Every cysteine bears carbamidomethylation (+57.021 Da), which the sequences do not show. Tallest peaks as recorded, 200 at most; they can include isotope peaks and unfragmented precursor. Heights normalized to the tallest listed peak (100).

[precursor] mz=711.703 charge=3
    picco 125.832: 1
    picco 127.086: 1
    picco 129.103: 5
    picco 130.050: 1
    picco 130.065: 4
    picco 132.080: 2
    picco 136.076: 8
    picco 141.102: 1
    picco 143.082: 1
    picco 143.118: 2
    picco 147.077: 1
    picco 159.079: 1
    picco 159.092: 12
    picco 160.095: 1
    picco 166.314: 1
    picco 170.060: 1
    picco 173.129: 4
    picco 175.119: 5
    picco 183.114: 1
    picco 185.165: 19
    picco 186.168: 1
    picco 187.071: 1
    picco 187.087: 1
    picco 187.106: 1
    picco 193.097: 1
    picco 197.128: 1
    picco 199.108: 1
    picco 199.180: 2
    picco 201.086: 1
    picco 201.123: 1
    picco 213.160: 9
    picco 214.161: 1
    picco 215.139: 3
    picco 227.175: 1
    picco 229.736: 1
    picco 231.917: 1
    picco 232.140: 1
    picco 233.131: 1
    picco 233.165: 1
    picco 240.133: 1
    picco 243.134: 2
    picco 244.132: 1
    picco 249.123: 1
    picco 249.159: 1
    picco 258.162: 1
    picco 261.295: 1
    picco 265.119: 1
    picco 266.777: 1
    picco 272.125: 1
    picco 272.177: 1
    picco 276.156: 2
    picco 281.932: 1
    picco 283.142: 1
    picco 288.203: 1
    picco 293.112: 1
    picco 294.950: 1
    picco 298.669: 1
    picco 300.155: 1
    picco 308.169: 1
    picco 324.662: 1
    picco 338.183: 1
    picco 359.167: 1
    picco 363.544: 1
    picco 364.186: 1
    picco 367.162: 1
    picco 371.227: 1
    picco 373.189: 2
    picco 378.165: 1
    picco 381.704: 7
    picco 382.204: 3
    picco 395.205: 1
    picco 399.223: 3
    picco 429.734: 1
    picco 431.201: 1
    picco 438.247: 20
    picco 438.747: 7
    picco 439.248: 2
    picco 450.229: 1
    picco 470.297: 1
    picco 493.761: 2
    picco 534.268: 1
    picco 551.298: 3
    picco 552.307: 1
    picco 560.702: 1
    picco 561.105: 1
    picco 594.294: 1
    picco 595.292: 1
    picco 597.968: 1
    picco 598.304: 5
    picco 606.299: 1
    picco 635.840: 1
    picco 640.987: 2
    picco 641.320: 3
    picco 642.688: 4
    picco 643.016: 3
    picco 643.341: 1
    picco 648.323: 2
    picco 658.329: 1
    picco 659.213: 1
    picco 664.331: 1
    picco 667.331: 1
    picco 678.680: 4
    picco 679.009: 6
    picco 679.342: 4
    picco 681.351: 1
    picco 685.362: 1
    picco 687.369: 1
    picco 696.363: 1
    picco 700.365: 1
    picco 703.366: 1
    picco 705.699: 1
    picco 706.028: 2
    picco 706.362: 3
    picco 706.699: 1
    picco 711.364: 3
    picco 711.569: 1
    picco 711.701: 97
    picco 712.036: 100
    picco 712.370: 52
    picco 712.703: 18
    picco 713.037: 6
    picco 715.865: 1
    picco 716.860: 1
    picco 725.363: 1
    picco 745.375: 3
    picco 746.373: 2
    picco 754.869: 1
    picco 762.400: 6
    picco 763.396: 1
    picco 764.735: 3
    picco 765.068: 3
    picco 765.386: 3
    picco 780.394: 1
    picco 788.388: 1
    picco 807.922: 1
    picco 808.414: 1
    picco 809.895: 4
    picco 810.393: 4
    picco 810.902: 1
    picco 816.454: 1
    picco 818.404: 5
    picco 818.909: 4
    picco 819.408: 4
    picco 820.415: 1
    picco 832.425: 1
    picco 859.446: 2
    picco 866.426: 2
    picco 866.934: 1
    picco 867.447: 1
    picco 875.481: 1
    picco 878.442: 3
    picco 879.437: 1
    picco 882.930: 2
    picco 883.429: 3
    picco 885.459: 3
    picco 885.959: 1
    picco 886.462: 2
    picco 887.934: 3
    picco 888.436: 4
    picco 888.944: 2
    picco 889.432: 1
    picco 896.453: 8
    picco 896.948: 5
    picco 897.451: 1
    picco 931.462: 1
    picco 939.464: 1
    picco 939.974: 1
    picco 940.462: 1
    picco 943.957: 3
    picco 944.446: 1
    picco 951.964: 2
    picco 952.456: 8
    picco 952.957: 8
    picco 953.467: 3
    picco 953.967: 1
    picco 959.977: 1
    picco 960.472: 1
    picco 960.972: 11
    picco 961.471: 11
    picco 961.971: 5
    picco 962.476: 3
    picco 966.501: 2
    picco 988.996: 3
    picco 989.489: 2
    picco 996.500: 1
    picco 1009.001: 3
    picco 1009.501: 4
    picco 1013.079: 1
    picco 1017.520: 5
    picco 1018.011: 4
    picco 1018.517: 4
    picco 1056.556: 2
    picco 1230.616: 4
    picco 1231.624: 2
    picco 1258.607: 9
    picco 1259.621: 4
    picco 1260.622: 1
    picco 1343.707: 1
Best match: VLEGVWIFYELPNYRGR with a sodium ion in place of a proton (+21.982 Da) (unlocalised) [0.90]
Peak identities: 175.119 (y1) | 232.140 (y2) | 551.298 (y4) | 276.156 (y4 2+) | 762.400 (y6) | 381.704 (y6 2+) | 875.481 (y7) | 438.247 (y7 2+) | 725.363 (y11 2+) | 818.404 (y12 2+) | 896.453 (y14 2+) | 597.968 (y14 3+) | 960.972 (y15 2+) | 640.987 (y15 3+) | 1017.520 (y16 2+) | 678.680 (y16 3+) | 213.160 (b2) | 399.223 (b4) | 1258.607 (b10) | 648.323 (y5-NH3) | 324.662 (y5-NH3 2+) | 745.375 (y6-NH3) | 373.189 (y6-NH3 2+) | 429.734 (y7-NH3 2+) | 716.860 (y11-NH3 2+) | 809.895 (y12-NH3 2+) | 887.934 (y14-NH3 2+) | 951.964 (y15-H2O 2+) | 952.456 (y15-NH3 2+) | 1009.001 (y16-NH3 2+) | 185.165 (a2) | 371.227 (a4) | 1230.616 (a10) | 705.699 (precursor-H2O 3+) | 706.028 (precursor-NH3 3+) | 711.701 (precursor 3+) | 187.071 (int EG) | 215.139 (int LE-CO) | 243.134 (int LE) | 300.155 (int LEG) | 136.076 (imm. Y) | 159.092 (imm. W) | 160.095 (imm. W isotope) | 186.168 (a2 isotope) | 214.161 (b2 isotope) | 382.204 (y6 2+ isotope) | 438.747 (y7 2+ isotope) | 439.248 (y7 2+ 2nd isotope) | 641.320 (y15 3+ isotope) | 679.009 (y16 3+ isotope) | 679.342 (y16 3+ 2nd isotope) | 706.362 (precursor-NH3 3+ isotope) | 706.699 (precursor-NH3 3+ 2nd isotope) | 712.036 (precursor 3+ isotope) | 712.370 (precursor 3+ 2nd isotope) | 712.703 (precursor 3+ 3rd isotope) | 746.373 (y6-NH3 isotope) | 763.396 (y6 isotope) | 810.393 (y12-NH3 2+ isotope) | 818.909 (y12 2+ isotope) | 819.408 (y12 2+ 2nd isotope) | 888.436 (y14-NH3 2+ isotope) | 888.944 (y14-NH3 2+ 2nd isotope) | 896.948 (y14 2+ isotope) | 897.451 (y14 2+ 2nd isotope) | 952.957 (y15-NH3 2+ isotope) | 961.471 (y15 2+ isotope) | 961.971 (y15 2+ 2nd isotope) | 962.476 (y15 2+ 3rd isotope) | 1009.501 (y16-NH3 2+ isotope) | 1231.624 (a10 isotope) | 1259.621 (b10 isotope) | 1260.622 (b10 2nd isotope)

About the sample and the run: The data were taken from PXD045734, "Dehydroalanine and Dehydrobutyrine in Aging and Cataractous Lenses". The sample material stems from Homo sapiens. Digest: trypsin. Data were collected with HCD fragmentation on Q Exactive.